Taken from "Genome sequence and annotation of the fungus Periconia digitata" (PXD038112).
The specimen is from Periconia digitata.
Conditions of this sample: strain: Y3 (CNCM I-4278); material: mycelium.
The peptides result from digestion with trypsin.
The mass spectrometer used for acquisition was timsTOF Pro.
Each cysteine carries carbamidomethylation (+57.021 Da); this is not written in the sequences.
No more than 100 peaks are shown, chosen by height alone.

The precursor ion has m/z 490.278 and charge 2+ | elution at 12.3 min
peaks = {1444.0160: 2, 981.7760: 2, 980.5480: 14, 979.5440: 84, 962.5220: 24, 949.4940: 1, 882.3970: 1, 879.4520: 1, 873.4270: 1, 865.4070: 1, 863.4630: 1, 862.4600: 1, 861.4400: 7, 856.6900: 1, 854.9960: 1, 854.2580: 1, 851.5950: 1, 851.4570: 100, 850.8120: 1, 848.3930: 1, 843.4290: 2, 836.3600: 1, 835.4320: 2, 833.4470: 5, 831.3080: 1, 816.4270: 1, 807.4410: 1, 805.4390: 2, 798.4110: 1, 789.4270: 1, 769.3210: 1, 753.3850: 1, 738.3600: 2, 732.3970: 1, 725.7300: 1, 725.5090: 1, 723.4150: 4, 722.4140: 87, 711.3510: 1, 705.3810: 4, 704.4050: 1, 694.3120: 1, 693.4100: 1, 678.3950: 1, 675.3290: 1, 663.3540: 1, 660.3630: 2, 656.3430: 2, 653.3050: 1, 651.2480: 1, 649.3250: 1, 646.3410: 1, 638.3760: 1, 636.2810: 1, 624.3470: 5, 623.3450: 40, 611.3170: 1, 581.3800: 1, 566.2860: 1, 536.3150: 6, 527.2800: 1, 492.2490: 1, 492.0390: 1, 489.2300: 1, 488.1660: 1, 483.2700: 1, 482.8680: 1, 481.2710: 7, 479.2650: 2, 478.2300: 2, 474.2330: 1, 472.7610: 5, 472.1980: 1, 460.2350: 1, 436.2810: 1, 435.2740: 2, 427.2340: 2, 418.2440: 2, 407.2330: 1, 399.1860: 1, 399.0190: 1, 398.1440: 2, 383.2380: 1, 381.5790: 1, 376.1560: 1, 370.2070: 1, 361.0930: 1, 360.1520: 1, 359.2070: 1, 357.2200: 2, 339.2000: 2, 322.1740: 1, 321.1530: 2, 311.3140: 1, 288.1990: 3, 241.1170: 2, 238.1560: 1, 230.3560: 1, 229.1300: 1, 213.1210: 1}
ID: KEVSTFLR (very strong)
Molecular formula: C44H74N12O13
Monoisotopic mass: 978.5498 Da
Protein match: Letm1 RBD domain-containing protein (PDIGIT_LOCUS2231, A0A9W4U4E5)
Position in protein: 244-251
Species: Periconia digitata
Measured neutral mass: 978.541 Da
Order not shown by the fragments: none
Annotated peaks: b2-17 (241.12), y2 (288.20), b3-18 (339.20), y3-17 (418.24), y3 (435.27), y3 iso1 (436.28), precursor-18(2+) (481.27), b5-18 (527.28), y4 (536.32), y5 (623.35), y5 iso1 (624.35), b6-17 (675.33), y6-18 (704.41), y6-17 (705.38), y6 (722.41), y6 iso1 (723.42), b7 (805.44), y7-18 (833.45), y7 (851.46), precursor (979.54), precursor iso1 (980.55)